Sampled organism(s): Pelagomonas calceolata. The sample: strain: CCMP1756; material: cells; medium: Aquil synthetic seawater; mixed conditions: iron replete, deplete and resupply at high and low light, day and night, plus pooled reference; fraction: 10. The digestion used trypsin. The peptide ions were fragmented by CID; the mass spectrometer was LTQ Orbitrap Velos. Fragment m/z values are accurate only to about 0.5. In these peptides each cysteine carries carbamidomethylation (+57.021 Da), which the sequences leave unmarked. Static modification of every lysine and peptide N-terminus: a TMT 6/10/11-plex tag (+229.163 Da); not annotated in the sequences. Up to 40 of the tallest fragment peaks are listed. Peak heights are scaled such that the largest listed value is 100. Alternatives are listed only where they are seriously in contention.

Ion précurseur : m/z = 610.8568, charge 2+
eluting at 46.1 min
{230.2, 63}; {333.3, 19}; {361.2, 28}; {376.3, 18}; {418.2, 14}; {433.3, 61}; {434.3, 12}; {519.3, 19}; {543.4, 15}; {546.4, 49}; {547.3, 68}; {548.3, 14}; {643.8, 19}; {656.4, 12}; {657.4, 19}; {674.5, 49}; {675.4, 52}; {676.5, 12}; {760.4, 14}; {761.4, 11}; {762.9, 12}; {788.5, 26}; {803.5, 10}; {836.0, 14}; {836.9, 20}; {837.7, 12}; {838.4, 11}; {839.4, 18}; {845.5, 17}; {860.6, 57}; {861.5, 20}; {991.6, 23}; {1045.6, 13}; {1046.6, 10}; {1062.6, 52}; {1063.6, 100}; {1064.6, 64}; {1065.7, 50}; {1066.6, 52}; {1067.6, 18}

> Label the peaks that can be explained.
376.3 y1; 433.3 y2; 546.4 y3; 674.5 y4; 803.5 y5; 860.6 y6; 361.2 b1; 418.2 b2; 547.3 b3; 675.4 b4; 788.5 b5; 845.5 b6; 656.4 y4-H2O; 333.3 a1; 519.3 a3; 657.4 y4-NH3 or b4-H2O; 434.3 y2 13C; 548.3 b3 13C; 676.5 b4 13C; 861.5 y6 13C

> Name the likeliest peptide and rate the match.
MGEQLGK (very strong, 99%)